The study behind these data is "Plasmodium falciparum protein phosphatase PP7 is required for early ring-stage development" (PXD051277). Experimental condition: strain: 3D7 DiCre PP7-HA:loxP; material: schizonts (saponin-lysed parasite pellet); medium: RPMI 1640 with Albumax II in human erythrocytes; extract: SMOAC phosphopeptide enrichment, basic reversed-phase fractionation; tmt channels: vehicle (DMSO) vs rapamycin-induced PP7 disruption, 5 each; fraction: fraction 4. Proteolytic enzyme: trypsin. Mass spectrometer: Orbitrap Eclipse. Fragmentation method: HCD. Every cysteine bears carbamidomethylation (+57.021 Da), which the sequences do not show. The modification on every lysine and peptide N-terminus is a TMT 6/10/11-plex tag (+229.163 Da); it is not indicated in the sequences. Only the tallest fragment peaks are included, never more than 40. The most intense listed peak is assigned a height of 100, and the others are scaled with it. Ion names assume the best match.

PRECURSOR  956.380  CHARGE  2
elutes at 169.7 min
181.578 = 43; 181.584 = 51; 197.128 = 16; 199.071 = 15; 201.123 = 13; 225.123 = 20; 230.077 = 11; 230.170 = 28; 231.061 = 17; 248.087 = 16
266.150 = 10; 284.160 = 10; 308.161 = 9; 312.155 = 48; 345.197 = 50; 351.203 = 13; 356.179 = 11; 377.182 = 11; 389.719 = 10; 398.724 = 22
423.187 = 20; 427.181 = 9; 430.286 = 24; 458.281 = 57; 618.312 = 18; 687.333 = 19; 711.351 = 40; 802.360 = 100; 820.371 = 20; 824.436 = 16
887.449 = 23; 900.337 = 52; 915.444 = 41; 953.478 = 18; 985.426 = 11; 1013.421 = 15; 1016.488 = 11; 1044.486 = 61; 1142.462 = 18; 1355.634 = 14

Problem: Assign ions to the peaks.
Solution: 230.077 y2-H2O, 230.170 cleaved tag, 231.061 y2-NH3, 248.087 y2, 345.197 b1, 430.286 a2, 458.281 b2, 618.312 b3, 687.333 b4-H3PO4, 802.360 b5-H3PO4, 900.337 b5, 915.444 b6-H3PO4, 985.426 a6, 1013.421 b6, 1044.486 b7-H3PO4, 1142.462 b7

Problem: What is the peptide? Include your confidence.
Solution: DICS[Phospho]DIELT[Phospho]DIDN
Probability correct: 0.99

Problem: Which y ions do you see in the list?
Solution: y2.

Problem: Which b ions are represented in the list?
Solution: b1, b2, b3, b5, b6 and b7.